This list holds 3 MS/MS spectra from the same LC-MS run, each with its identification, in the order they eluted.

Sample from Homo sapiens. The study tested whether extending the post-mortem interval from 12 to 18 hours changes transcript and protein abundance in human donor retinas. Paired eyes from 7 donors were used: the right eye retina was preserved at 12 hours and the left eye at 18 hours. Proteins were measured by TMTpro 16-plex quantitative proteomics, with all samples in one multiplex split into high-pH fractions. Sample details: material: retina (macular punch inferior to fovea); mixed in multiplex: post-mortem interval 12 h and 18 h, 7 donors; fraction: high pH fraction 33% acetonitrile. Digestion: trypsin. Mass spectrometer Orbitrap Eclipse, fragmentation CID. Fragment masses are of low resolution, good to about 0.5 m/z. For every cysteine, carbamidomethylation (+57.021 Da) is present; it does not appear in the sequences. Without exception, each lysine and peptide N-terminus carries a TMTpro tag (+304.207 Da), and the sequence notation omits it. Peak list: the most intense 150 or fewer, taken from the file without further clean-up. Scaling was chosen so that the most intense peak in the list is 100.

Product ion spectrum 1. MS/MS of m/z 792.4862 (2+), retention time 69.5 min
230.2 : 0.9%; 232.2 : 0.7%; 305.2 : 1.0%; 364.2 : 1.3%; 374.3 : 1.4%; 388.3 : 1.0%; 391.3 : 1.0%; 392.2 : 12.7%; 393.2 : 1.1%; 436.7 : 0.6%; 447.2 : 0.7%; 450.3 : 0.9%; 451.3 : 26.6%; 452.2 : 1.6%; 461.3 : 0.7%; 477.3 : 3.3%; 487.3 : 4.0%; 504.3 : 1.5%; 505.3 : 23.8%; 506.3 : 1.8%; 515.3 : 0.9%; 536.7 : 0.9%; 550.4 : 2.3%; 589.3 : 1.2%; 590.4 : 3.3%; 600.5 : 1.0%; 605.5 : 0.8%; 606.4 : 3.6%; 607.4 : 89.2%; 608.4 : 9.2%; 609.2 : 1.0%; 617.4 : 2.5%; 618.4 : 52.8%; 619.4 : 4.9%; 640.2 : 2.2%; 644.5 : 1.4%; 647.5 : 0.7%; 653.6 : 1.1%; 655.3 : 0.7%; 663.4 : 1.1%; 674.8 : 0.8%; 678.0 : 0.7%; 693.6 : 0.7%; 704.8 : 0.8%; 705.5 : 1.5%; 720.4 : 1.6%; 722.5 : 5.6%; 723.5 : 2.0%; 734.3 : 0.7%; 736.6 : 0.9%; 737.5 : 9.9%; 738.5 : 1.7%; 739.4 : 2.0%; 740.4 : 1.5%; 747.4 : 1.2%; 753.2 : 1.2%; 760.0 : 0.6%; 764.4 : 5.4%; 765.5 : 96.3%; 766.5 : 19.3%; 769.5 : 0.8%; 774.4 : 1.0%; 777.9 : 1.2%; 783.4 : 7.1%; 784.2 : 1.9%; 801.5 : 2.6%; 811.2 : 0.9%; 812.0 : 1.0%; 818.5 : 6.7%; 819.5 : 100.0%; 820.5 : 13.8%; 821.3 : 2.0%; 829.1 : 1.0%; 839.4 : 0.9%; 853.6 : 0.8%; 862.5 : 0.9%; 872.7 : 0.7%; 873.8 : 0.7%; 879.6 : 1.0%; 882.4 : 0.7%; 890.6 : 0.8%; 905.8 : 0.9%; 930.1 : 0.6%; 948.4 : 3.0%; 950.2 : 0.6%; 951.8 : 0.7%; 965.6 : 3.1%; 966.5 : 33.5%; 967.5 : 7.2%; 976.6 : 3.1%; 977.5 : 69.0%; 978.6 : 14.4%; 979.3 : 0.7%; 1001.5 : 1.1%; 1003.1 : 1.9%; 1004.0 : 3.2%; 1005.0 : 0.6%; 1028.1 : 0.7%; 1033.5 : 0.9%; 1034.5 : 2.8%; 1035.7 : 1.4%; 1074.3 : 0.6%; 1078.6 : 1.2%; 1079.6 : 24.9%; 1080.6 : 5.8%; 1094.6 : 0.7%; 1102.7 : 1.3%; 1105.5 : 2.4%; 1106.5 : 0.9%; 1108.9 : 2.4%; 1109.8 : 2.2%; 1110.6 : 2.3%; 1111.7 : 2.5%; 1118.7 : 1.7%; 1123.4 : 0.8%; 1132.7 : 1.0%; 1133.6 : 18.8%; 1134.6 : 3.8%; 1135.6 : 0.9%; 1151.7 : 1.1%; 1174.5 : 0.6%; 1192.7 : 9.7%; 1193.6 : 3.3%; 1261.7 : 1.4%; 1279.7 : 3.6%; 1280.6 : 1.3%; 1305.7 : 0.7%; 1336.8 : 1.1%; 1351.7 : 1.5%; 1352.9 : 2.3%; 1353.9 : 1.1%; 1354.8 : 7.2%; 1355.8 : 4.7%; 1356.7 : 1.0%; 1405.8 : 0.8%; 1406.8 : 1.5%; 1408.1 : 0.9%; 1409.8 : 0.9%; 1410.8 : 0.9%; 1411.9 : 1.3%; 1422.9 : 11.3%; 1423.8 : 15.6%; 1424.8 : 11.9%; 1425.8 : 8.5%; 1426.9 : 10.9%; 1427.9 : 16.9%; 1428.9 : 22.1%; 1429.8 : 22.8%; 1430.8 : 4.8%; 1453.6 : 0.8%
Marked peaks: y1 +K at 451.3, y2 +V at 550.4, y3 +G at 607.4, y4 +N[Deamidated] at 722.5, y5 +P at 819.5, y6 +F at 966.5, y7 +L at 1079.6, y8 +I at 1192.7, b1 +S at 392.2, b2 +I at 505.3, b3 +L at 618.4, b4 +F at 765.5, b6 +PN[Deamidated] at 977.5, b7 +G at 1034.5, b8 +V at 1133.6, y5-H2O at 801.5, b2-H2O at 487.3, a2 at 477.3, a4 at 737.5, p-H2O^2 at 783.4, b1 isotope at 393.2, y1 isotope at 452.2, b2 isotope at 506.3, y3 isotope at 608.4, b3 isotope at 619.4, y4 isotope at 723.5, b4 isotope at 766.5, y5 isotope at 820.5, y6 isotope at 967.5, b6 isotope at 978.6, b7 isotope at 1035.7, y7 isotope at 1080.6, b8 isotope at 1134.6, y8 isotope at 1193.6
Suggested sequence: SILFPN[Deamidated]GVK, 99%
Theoretical neutral mass: 1582.9580 Da; Order taken from the database: none

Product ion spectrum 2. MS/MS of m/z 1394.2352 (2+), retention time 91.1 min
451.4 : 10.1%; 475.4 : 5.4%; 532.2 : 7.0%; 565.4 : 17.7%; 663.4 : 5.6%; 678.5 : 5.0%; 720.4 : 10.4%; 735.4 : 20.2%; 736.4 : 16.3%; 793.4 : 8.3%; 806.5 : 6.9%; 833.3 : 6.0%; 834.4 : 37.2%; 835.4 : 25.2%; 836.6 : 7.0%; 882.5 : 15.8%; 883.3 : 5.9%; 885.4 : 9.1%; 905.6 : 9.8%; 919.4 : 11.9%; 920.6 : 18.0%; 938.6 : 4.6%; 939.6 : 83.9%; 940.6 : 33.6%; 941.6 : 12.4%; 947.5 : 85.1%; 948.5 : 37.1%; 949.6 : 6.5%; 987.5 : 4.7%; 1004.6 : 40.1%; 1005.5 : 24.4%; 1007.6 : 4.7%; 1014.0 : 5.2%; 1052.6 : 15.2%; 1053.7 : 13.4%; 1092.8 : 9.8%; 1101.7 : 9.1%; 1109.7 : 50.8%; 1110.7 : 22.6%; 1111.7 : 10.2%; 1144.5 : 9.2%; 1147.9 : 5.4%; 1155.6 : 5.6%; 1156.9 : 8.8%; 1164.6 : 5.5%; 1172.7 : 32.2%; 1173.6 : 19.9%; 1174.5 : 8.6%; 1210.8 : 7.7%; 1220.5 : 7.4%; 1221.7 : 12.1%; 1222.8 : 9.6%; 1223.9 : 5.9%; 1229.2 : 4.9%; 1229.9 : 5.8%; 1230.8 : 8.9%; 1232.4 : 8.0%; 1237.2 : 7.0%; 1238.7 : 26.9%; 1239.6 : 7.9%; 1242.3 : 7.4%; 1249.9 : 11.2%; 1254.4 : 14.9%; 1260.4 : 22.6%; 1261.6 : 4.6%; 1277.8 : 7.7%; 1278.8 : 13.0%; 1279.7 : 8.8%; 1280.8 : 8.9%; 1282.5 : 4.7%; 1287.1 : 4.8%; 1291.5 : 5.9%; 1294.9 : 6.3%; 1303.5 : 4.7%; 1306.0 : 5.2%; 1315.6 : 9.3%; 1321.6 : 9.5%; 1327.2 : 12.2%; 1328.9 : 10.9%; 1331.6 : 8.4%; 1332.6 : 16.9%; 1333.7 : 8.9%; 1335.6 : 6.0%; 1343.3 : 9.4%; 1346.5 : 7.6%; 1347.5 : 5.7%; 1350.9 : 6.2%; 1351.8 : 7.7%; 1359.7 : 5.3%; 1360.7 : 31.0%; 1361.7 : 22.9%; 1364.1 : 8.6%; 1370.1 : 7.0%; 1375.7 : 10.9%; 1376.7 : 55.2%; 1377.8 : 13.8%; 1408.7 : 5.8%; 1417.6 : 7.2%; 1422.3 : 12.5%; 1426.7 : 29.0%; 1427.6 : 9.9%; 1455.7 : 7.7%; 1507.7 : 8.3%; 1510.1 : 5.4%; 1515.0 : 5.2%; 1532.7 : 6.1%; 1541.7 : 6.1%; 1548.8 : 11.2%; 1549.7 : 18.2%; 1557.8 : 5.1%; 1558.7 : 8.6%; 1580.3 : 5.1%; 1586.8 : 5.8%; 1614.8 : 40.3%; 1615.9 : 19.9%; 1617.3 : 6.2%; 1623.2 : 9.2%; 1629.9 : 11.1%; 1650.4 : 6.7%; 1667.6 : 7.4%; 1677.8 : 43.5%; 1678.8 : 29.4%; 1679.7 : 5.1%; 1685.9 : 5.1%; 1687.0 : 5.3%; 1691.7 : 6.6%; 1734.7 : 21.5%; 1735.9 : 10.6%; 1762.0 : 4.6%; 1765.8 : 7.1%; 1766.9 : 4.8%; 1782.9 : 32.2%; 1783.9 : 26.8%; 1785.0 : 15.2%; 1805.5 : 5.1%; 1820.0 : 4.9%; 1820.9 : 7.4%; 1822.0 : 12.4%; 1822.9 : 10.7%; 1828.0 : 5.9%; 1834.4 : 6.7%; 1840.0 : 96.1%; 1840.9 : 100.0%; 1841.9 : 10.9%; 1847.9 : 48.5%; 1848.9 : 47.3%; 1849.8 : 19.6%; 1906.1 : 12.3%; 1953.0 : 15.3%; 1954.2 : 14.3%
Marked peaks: y1 +K at 451.4, y2 +N at 565.4, y3 +I at 678.5, y4 +G at 735.4, y5 +F at 882.5, y6 +G at 939.6, y7 +I at 1052.6, y8 +G at 1109.7, y9 +E at 1238.7, y11 +GM at 1426.7, y12 +M at 1557.8, y13 +G at 1614.8, y14 +A at 1685.9, y15 +P at 1782.9, y16 +G at 1840.0, y16^2 at 920.6, y17 +I at 1953.0, b2 +GI at 475.4, b3 +G at 532.2, b4 +M at 663.4, b5 +G at 720.4, b6 +N at 834.4, b7 +I at 947.5, b8 +G at 1004.6, b9 +P at 1101.7, b10 +A at 1172.7, b12 +GM at 1360.7, b13 +G at 1417.6, b14 +M at 1548.8, b15 +E at 1677.8, b16 +G at 1734.7, b17 +I at 1847.9, y9-NH3 at 1221.7, y10-H2O at 1351.8, y11-H2O at 1408.7, y15-NH3 at 1765.8, y16-H2O at 1822.0, b8-NH3 at 987.5, b10-NH3 at 1155.6, a6 at 806.5, a7 at 919.4, b6 isotope at 835.4, y5 isotope at 883.3, y6 isotope at 940.6, b7 isotope at 948.5, b8 isotope at 1005.5, y8 isotope at 1110.7, b10 isotope at 1173.6, y9-NH3 isotope at 1222.8, y9 isotope at 1239.6, b12 isotope at 1361.7, y11 isotope at 1427.6, y13 isotope at 1615.9, b15 isotope at 1678.8, y14 isotope at 1687.0, b16 isotope at 1735.9, y15-NH3 isotope at 1766.9, y15 isotope at 1783.9, y16 isotope at 1840.9, b17 isotope at 1848.9, y17 isotope at 1954.2
Suggested sequence: GIGMGNIGPAGMGMEGIGFGINK picked at isotope +1, 95%
Theoretical neutral mass: 2785.4574 Da; Order taken from the database: G1-I2

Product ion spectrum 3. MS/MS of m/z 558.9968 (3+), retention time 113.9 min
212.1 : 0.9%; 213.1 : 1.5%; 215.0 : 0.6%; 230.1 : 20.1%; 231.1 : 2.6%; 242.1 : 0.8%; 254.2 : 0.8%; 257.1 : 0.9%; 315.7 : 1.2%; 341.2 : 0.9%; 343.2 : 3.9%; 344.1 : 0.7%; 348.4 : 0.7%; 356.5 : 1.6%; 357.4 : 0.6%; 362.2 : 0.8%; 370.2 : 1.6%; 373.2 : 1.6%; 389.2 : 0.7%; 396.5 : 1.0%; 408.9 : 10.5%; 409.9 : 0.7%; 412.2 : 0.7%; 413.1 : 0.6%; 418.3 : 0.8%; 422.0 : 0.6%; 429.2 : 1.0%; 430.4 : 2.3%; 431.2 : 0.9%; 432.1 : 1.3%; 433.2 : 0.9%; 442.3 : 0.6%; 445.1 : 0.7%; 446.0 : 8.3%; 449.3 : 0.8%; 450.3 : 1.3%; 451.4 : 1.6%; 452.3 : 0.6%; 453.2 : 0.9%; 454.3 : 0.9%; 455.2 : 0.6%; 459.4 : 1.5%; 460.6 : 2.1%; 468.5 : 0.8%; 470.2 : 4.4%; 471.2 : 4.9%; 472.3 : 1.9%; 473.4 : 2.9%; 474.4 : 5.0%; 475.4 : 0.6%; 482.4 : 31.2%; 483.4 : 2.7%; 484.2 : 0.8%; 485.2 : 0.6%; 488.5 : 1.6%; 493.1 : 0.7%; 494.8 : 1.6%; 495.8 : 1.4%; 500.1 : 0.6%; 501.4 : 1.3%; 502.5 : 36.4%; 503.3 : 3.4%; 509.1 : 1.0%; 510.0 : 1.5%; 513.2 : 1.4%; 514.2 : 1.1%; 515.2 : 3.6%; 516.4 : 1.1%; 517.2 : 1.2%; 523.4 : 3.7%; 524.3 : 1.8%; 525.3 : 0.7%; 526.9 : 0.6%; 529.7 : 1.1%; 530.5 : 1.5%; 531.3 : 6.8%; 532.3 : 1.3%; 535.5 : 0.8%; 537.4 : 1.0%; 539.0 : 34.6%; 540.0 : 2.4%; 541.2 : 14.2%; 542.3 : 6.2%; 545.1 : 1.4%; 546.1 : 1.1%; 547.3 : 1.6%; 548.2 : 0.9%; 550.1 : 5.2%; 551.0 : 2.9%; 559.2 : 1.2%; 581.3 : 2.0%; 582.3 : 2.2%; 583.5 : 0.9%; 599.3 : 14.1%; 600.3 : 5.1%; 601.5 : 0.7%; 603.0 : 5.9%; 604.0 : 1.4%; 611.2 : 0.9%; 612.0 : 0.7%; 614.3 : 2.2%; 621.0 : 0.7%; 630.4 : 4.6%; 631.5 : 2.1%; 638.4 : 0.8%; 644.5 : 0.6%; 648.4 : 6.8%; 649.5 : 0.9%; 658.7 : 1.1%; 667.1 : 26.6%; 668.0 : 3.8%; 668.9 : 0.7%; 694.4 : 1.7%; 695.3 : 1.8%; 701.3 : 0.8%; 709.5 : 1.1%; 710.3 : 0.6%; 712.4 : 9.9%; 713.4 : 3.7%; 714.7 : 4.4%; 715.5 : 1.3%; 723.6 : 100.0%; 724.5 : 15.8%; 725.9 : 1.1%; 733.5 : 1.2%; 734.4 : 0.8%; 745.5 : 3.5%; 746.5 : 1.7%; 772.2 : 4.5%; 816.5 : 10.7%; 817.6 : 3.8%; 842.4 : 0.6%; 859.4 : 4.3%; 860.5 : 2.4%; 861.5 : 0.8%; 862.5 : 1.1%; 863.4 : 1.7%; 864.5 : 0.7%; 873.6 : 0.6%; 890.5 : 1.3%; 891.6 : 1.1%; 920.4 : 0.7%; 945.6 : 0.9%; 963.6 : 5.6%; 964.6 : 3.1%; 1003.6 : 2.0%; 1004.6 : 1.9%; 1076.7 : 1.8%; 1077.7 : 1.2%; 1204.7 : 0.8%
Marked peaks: y2 +PN at 230.1, y3 +L at 343.2, y4 +Q at 471.2, y5 +Q at 599.3, y6 +L at 712.4, y7 +F at 859.4, b2 +LI at 531.3, b3 +V at 630.4, b4 +D at 745.5, b5 +A at 816.5, b5^2 at 408.9, b6 +F at 963.6, b6^2 at 482.4, b7^2 +L at 539.0, b8^2 +Q at 603.0, b9^2 +Q at 667.1, b10^2 +L at 723.6, y5-H2O at 581.3, y5-NH3 at 582.3, b6-H2O^2 at 473.4, y4 isotope at 472.3, b2 isotope at 532.3, y5 isotope at 600.3, b3 isotope at 631.5, y6 isotope at 713.4, b4 isotope at 746.5, b5 isotope at 817.6, y7 isotope at 860.5, b6 isotope at 964.6
Suggested sequence: LIVDAFLQQLPN, 90%
Theoretical neutral mass: 1673.9677 Da; Order taken from the database: L1-I2, P11-N12